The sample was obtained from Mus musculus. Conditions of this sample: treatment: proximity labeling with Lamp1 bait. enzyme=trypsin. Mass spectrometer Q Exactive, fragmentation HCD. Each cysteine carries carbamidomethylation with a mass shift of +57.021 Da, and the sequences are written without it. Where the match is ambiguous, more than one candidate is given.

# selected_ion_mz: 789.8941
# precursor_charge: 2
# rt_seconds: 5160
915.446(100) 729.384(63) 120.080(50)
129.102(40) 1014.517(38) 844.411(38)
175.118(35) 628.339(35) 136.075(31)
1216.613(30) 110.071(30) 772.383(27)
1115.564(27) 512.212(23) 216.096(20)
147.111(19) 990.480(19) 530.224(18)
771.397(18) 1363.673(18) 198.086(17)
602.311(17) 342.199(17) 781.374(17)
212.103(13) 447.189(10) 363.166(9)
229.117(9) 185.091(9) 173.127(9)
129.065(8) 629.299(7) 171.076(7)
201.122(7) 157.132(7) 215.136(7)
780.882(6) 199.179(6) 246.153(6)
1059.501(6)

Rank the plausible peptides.
QSFTTVADTPENLR, probability 0.99

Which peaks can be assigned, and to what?
y8 915.45 | y6 729.38 | imm. F 120.08 | y9 1014.52 | y7 844.41 | y1 175.12 | y5 628.34 | y11 1216.61 | y10 1115.56 | b2 216.10 | y12 1363.67 | b2-H2O 198.09 | precursor-NH3++ 781.37 | b4-NH3 447.19 | b3 363.17 | internal TV-CO 173.13 | internal TV 201.12 | precursor-H2O++ 780.88